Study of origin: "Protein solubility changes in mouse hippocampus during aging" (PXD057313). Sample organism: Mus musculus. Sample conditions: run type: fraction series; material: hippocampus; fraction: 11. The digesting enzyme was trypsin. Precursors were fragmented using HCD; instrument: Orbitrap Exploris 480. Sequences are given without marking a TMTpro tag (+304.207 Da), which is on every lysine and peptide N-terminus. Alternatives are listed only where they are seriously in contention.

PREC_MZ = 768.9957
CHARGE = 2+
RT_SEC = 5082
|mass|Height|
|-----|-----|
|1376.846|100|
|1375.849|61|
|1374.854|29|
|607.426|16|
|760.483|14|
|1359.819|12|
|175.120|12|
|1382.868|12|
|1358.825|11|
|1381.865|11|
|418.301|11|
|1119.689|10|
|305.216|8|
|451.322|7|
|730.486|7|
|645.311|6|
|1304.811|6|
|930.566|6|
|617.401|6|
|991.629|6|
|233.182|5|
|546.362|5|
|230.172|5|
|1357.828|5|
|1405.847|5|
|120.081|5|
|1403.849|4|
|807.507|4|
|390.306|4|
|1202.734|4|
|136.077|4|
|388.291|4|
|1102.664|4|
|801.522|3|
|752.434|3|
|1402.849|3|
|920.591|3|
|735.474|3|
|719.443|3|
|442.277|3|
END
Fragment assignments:
mz,ion
175.120,y1 +R
607.426,y2 +K
807.507,y4 +AE
920.591,y5 +I
991.629,y6 +A
1119.689,y7 +Q
418.301,b1 +L
546.362,b2 +Q
617.401,b3 +A
730.486,b4 +I
801.522,b5 +A
930.566,b6 +E
719.443,y3-NH3
1102.664,y7-NH3
390.306,a1
760.483,parent-NH3^2
305.216,cleaved tag
Sequences that fit:
#1 LQAIAEKR | 65%
#2 LQALAEKR | 30%
Measured neutral mass: 1535.977 Da